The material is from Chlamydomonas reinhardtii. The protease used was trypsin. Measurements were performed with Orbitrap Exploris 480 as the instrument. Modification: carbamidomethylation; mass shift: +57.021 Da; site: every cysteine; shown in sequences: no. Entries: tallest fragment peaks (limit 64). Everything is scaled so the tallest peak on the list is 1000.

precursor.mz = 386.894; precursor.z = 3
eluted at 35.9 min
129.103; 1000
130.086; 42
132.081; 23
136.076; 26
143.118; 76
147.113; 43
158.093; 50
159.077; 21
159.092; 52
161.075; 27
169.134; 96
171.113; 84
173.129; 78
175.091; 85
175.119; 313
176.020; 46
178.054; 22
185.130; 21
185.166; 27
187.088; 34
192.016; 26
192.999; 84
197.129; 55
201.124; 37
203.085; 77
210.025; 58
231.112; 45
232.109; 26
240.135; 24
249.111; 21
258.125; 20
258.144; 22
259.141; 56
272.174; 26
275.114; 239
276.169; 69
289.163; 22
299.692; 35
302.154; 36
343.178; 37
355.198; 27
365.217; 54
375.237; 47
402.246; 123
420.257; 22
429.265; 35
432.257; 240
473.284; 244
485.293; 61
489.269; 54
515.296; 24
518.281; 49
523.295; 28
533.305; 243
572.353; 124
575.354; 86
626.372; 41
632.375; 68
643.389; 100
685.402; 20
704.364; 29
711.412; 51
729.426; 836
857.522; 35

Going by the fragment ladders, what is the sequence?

The neutral mass calculated from the precursor m/z 386.894 and charge 3+ is 1157.660 Da.

y ladder from the C-terminus, baseline water + proton = 19.018:
y1 175.119: +156.101 = R
y2 276.169: +101.050 = T
y3 375.237: +99.068 = V
y4 432.257: +57.020 = G
y5 533.305: +101.048 = T
y6 632.375: +99.070 = V
y7 729.426: +97.051 = P
y8 857.522: +128.096 = K
Mass difference, last y ion to MH+: 301.15 = a gap that this step does not resolve

b series, read from the N-terminus, beginning at a proton (1.007):
b2 171.113: +170.106 = a mass that would fit A + V, or G + L/I
b3 302.154: +131.041 = M
b? 626.372: +324.218 = a gap that this step does not resolve

The steps fix <170.106>MKPVTGVTR, where a mass stands for residues that they leave open.

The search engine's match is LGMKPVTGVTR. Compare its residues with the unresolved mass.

170.106: LG, 170.106 by calculation
Total: 1157.659 Da calculated, 1157.660 Da from the precursor.

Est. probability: 0.99
Matched peaks:
175.119	y1+
276.169	y2+
375.237	y3+
432.257	y4+
533.305	y5+
632.375	y6+
729.426	y7+
365.217	y7++
857.522	y8+
429.265	y8++
523.295	y10++
171.113	b2+
302.154	b3+
626.372	b6+
158.093	y1-NH3+
259.141	y2-NH3+
515.296	y5-H2O+
711.412	y7-H2O+
420.257	y8-H2O++
143.118	a2+
159.077	internal TG
169.134	internal PV-CO
173.129	internal VT-CO
197.129	internal PV
201.124	internal VT
240.135	internal VTG-H2O
258.144	internal VTG
355.198	internal PVTG